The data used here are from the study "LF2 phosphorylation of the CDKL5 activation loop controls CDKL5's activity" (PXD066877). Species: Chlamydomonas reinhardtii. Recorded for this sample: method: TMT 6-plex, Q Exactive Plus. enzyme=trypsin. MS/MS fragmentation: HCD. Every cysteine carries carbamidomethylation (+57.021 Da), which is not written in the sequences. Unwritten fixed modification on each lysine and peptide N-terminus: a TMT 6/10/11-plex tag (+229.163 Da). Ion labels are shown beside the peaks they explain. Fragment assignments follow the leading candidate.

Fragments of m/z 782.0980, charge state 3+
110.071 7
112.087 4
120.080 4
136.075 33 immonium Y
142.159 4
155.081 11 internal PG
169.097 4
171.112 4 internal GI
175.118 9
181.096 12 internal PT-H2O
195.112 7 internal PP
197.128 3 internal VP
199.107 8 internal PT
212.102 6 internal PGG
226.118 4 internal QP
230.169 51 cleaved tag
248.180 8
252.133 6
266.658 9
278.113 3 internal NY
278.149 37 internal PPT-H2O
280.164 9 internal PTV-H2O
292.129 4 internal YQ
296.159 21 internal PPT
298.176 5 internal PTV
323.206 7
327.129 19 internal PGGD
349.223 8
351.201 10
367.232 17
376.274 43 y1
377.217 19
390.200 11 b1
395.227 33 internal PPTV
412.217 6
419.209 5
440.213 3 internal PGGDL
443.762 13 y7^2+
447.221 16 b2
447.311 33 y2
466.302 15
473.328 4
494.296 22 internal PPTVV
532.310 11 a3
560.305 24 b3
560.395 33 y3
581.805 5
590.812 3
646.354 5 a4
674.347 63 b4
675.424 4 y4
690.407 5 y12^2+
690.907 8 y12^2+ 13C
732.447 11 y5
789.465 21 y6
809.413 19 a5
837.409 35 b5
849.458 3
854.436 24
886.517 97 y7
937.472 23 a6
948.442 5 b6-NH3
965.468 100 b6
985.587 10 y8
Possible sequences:
1. CGINYQPPTVVPGGDLAK (99%)
Molecular formula: C99[13C]8H172N24[15N]2O30S
Calculated mass: 2343.2662 Da
Precursor mass error: +2.5 ppm
Intensity explained: 83%
Organism: Chlamydomonas reinhardtii
Measured neutral mass: 2343.272 Da